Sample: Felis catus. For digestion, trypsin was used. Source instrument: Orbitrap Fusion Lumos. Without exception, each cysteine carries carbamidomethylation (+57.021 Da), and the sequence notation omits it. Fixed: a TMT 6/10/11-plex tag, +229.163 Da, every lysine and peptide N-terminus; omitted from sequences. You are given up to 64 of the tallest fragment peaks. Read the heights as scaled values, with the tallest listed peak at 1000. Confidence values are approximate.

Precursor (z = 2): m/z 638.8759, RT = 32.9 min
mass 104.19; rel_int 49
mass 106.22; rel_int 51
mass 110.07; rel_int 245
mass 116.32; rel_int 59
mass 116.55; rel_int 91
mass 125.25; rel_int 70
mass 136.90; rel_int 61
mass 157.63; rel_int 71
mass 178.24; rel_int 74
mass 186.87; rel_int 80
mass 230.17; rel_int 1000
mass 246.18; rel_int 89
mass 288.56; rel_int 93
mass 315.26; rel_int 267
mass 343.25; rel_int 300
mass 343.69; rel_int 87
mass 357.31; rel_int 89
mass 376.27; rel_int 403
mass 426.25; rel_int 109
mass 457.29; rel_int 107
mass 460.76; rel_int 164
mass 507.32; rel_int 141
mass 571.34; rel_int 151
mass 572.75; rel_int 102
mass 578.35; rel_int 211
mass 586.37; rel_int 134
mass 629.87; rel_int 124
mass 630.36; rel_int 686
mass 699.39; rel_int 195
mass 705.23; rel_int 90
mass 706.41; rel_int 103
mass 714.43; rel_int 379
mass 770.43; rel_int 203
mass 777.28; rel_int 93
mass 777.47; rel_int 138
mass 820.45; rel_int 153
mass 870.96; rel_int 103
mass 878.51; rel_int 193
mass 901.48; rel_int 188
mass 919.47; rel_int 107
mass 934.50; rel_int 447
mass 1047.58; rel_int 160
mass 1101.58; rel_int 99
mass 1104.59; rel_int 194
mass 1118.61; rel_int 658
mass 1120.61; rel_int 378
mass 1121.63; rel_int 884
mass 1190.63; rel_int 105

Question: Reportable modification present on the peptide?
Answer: Negative.

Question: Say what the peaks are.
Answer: 376.27 = y1 | 507.32 = y2 | 578.35 = y3 | 706.41 = y4 | 820.45 = y5 | 934.50 = y6 | 343.25 = b1 | 457.29 = b2 | 571.34 = b3 | 699.39 = b4 | 770.43 = b5 | 901.48 = b6 | 315.26 = a1 | 629.87 = parent-18(2+) | 630.36 = parent-17(2+) | 230.17 = whole tag

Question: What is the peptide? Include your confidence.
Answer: LNNQAMK (confidence 99%)
Probably mixed in: ITAAQHSVTGSAVSK, charge 3, m/z 639.04; its peaks: 586.37 = b4 | 714.43 = b5 | 777.47 = y6 | 878.51 = y7